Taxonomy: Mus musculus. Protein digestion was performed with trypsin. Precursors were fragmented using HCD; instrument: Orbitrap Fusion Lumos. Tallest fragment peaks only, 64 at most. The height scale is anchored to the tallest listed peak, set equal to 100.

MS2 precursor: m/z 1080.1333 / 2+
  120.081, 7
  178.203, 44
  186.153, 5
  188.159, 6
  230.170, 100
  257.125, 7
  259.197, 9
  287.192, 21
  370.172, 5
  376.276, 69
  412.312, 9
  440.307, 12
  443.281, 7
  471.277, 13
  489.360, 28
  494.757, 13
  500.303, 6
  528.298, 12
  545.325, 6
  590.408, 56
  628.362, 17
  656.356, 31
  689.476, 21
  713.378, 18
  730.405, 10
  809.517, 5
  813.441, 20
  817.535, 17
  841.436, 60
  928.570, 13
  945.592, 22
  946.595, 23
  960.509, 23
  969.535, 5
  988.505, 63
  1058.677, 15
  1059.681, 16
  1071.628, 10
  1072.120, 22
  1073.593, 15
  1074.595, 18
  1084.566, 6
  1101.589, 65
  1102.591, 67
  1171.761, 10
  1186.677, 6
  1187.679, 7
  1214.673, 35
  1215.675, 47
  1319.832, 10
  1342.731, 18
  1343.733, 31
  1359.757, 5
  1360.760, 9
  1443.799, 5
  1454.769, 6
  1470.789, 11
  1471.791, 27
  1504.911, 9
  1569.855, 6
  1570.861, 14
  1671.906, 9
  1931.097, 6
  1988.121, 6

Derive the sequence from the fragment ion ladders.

The uncharged mass of the precursor at m/z 1080.1333 (2+) is 2158.252 Da.

With water plus a proton (19.018) as the starting point, the y ladder from the C-terminus reads:
y1 376.276: +357.258 = K(+229.16)
y2 489.360: +113.084 = L/I
y3 590.408: +101.048 = T
y4 689.476: +99.068 = V
y5 817.535: +128.059 = Q
y6 945.592: +128.057 = Q
y7 1058.677: +113.085 = L/I
y8 1171.761: +113.084 = L/I
The last y ion falls 987.50 short of MH+, which corresponds to residues left unassigned

The b series is read from the N-terminus and starts from a proton (1.007):
b1 287.192: +286.185 = G with the terminal +229.16
b3 471.277: +184.085 = perhaps P + S (order unknown)
b4 528.298: +57.021 = G
b5 656.356: +128.058 = Q
b6 713.378: +57.022 = G
b7 841.436: +128.058 = Q
b8 988.505: +147.069 = F
b9 1101.589: +113.084 = L/I
b10 1214.673: +113.084 = L/I
b11 1342.731: +128.058 = Q
b12 1470.789: +128.058 = Q
b13 1569.855: +99.066 = V
Difference between MH+ less water and the last b ion: 571.39 = residues left unassigned

The steps fix (tmt)-G{184.085}GQGQFLLQQVTLK(tmt), where a mass stands for residues that they leave open. L stands for leucine or isoleucine, which have the same mass.

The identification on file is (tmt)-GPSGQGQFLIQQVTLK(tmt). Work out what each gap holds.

184.085 Da is PS, whose residues add up to 184.085.
Peptide mass: 2158.252 Da (calculated).

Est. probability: 99%
Peaks accounted for:
376.28: y1 +K(tmt)
489.36: y2 +L
590.41: y3 +T
689.48: y4 +V
817.54: y5 +Q
945.59: y6 +Q
1058.68: y7 +I
1171.76: y8 +L
287.19: b1 +(tmt)-G
471.28: b3 +PS
528.30: b4 +G
656.36: b5 +Q
713.38: b6 +G
841.44: b7 +Q
988.51: b8 +F
1101.59: b9 +L
1214.67: b10 +I
1342.73: b11 +Q
1470.79: b12 +Q
1569.86: b13 +V
928.57: y6-NH3
1084.57: b9-NH3
259.20: a1
443.28: a3
500.30: a4
628.36: a5
813.44: a7
960.51: a8
1073.59: a9
1186.68: a10
1071.63: parent-NH3++
257.13: int(QQ)
370.17: int(PSGQ)
120.08: immonium F
230.17: whole tag
946.60: y6 13C
1059.68: y7 13C
1072.12: parent-NH3++ 13C
1074.60: a9 13C
1102.59: b9 13C
1187.68: a10 13C
1215.68: b10 13C